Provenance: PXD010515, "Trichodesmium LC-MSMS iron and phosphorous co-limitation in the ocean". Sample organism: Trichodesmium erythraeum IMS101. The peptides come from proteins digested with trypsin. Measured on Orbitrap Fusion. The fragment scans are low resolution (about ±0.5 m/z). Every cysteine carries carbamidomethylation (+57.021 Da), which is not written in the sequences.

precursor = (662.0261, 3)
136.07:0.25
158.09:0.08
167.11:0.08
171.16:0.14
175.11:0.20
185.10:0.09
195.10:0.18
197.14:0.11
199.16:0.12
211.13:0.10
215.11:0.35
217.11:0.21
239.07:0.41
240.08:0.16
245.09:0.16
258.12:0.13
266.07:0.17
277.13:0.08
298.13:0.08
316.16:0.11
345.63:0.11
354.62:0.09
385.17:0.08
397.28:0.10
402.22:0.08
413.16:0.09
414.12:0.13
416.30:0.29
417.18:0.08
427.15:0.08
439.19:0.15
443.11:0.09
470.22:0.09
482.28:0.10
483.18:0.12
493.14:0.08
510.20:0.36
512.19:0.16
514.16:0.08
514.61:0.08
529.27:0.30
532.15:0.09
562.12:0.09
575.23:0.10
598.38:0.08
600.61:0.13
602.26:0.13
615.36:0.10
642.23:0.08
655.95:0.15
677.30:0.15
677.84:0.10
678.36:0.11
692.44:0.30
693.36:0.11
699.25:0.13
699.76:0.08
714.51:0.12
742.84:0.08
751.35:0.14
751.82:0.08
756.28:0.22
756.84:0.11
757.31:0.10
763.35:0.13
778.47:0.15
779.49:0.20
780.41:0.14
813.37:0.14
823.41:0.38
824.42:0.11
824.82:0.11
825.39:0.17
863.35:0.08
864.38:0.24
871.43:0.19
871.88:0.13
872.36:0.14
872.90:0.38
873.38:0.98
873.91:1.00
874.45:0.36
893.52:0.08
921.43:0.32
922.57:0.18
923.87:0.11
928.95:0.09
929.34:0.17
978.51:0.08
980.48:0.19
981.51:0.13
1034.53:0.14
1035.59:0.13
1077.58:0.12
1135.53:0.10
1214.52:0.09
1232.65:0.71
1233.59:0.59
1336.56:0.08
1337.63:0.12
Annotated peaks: 136.07 = immonium Y, 158.09 = y1-NH3, 175.11 = y1, 215.11 = a2, 416.30 = y3, 417.18 = y3+i, 529.27 = y4, 532.15 = b10^2, 602.26 = b12-H2O^2, 615.36 = b6, 692.44 = y5, 693.36 = y5+i, 763.35 = y6, 823.41 = y15^2, 864.38 = y7, 871.43 = y16^2, 921.43 = y8, 922.57 = y8+i, 1034.53 = y9, 1135.53 = y10, 1232.65 = y11, 1233.59 = y11+i
Possible sequences: {"ELPFAGHPTLGTAYIIQR": 0.99}
Modifications: none | Chemical formula: C92H142N24O25 | Calculated monoisotopic mass: 1983.0578 Da | Error: -0.7 ppm | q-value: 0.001 | Organism: Trichodesmium erythraeum | Order not shown by the fragments: E1-L2, F4-G6, I16-Q17